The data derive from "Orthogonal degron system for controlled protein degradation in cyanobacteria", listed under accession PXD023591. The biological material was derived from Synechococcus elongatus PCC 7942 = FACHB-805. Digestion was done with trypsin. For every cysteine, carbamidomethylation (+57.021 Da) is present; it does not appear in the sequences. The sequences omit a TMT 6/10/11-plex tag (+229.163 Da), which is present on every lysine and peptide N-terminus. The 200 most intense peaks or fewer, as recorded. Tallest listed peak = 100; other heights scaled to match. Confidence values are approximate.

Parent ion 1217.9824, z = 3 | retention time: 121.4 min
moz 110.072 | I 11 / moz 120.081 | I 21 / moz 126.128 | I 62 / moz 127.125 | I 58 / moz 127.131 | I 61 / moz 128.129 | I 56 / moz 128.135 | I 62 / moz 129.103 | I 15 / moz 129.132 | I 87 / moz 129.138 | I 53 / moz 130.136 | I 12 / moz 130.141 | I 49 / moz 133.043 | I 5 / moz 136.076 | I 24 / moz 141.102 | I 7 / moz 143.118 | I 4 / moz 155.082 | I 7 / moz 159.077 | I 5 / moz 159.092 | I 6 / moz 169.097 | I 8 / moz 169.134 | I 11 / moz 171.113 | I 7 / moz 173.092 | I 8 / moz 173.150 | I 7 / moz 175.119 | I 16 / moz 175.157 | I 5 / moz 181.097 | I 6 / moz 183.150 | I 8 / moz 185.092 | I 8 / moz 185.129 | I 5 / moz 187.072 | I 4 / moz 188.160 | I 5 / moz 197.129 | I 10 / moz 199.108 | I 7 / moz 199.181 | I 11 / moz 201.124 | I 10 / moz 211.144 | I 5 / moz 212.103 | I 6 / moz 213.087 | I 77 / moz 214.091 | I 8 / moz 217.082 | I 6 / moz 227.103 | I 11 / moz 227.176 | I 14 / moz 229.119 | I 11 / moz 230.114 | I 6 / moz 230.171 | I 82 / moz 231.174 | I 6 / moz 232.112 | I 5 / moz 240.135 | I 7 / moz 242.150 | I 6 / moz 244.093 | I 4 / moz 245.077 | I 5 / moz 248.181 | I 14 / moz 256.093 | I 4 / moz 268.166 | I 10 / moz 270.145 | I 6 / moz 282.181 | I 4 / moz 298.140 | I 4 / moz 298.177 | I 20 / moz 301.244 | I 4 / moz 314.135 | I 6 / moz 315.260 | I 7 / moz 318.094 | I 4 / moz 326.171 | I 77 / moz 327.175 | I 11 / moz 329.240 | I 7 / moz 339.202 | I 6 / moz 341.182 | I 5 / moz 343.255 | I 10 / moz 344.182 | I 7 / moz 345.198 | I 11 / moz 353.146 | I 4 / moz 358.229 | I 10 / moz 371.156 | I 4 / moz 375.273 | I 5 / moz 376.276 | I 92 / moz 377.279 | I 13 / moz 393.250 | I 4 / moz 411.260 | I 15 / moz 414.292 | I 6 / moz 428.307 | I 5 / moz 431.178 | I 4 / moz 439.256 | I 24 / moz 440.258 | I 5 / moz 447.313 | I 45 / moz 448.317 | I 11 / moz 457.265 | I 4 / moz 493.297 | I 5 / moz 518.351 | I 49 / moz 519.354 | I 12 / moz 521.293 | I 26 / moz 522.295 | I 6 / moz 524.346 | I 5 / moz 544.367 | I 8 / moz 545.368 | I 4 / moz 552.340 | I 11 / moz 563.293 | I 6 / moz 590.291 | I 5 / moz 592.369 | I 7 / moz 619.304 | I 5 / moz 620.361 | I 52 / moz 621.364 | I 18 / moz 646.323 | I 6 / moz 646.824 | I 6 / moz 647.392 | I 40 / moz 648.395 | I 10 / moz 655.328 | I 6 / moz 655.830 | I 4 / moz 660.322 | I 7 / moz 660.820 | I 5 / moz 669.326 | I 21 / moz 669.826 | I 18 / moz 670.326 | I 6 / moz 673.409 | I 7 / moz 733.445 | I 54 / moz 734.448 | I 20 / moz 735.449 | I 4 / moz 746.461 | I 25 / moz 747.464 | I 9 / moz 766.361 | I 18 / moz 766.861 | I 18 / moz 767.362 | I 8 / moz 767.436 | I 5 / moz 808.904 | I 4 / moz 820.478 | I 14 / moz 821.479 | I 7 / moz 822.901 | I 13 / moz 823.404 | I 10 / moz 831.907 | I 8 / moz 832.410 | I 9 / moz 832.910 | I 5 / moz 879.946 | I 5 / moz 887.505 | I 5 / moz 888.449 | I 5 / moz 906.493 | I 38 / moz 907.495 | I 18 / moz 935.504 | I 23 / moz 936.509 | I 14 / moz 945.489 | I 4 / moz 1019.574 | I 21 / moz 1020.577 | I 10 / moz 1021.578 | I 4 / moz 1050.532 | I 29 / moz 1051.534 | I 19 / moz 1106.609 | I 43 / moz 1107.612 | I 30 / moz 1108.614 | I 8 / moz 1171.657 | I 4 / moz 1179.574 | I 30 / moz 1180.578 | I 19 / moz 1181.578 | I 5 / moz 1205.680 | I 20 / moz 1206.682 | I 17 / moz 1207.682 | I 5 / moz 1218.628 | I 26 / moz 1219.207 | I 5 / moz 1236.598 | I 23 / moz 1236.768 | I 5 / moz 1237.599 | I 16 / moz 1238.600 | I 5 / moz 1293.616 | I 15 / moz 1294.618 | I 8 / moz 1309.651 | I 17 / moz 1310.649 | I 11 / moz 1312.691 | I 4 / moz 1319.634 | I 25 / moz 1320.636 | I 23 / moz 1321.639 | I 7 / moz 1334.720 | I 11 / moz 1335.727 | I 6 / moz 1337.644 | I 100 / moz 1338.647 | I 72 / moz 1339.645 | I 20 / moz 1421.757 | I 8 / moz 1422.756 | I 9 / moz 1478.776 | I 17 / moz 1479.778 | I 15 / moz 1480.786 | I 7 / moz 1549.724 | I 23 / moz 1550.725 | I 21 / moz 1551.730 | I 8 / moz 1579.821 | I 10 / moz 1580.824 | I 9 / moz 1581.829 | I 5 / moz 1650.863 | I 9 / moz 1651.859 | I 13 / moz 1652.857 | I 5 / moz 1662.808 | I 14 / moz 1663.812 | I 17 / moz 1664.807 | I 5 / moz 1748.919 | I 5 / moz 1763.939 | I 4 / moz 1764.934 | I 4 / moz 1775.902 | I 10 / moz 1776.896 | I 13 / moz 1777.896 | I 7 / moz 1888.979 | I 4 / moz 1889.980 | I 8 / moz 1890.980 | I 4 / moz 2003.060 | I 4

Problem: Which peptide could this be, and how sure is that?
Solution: GAYVLSDDEGTPDLILLATGSEVSLCVEAAK
ID confidence: secure, 99%

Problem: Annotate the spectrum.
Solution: 376.28 y(1), 447.31 y(2), 518.35 y(3), 647.39 y(4), 746.46 y(5), 906.49 y(6), 1019.57 y(7), 1106.61 y(8), 1205.68 y(9), 1334.72 y(10), 1421.76 y(11), 1478.78 y(12), 1579.82 y(13), 1650.86 y(14), 1763.94 y(15), 358.23 b(2), 521.29 b(3), 620.36 b(4), 733.45 b(5), 820.48 b(6), 935.50 b(7), 1050.53 b(8), 1179.57 b(9), 1236.60 b(10), 1337.64 b(11), 1549.72 b(13), 1662.81 b(14), 1775.90 b(15), 1888.98 b(16), 1319.63 b(11)-H2O, 493.30 a(3), 592.37 a(4), 1309.65 a(11), 155.08 int(AT-H2O), 159.08 int(GT), 171.11 int(TP-CO), 173.09 int(AT), 181.10 int(TP-H2O), 185.09 int(PD-CO), 185.13 int(LA), 187.07 int(EG), 199.11 int(TP), 199.18 int(LI-CO), 201.12 int(LS), 212.10 int(ATG-H2O), 213.09 int(PD), 217.08 int(SE), 227.18 int(LI), 229.12 int(DL), 230.11 int(ATG), 245.08 int(DE), 314.14 int(TPD), 318.09 int(SDD), 326.17 int(PDL), 371.16 int(GTPD), 431.18 int(LSDD), 439.26 int(PDLI), 552.34 int(PDLIL), 133.04 imm. C(cam), 136.08 imm. Y, 230.17 intact tag, 126.13 tag reporter, 127.13 tag reporter, 127.13 tag reporter, 128.13 tag reporter, 128.14 tag reporter, 129.13 tag reporter, 129.14 tag reporter, 130.14 tag reporter, 130.14 tag reporter, 214.09 int(PD) 13C, 231.17 intact tag 13C, 327.18 int(PDL) 13C, 377.28 y(1) 13C, 440.26 int(PDLI) 13C, 448.32 y(2) 13C, 519.35 y(3) 13C, 522.30 b(3) 13C, 621.36 b(4) 13C, 648.40 y(4) 13C, 734.45 b(5) 13C, 735.45 b(5) 13C2, 747.46 y(5) 13C, 821.48 b(6) 13C, 907.50 y(6) 13C, 936.51 b(7) 13C, 1020.58 y(7) 13C, 1021.58 y(7) 13C2, 1051.53 b(8) 13C, 1107.61 y(8) 13C, 1108.61 y(8) 13C2, 1180.58 b(9) 13C, 1181.58 b(9) 13C2, 1206.68 y(9) 13C, 1207.68 y(9) 13C2, 1237.60 b(10) 13C, 1238.60 b(10) 13C2, 1310.65 a(11) 13C, 1320.64 b(11)-H2O 13C, 1321.64 b(11)-H2O 13C2, 1335.73 y(10) 13C, 1338.65 b(11) 13C, 1339.65 b(11) 13C2, 1422.76 y(11) 13C, 1479.78 y(12) 13C, 1480.79 y(12) 13C2, 1550.73 b(13) 13C, 1551.73 b(13) 13C2, 1580.82 y(13) 13C, 1581.83 y(13) 13C2, 1651.86 y(14) 13C, 1652.86 y(14) 13C2, 1663.81 b(14) 13C, 1664.81 b(14) 13C2, 1764.93 y(15) 13C, 1776.90 b(15) 13C, 1777.90 b(15) 13C2, 1889.98 b(16) 13C, 1890.98 b(16) 13C2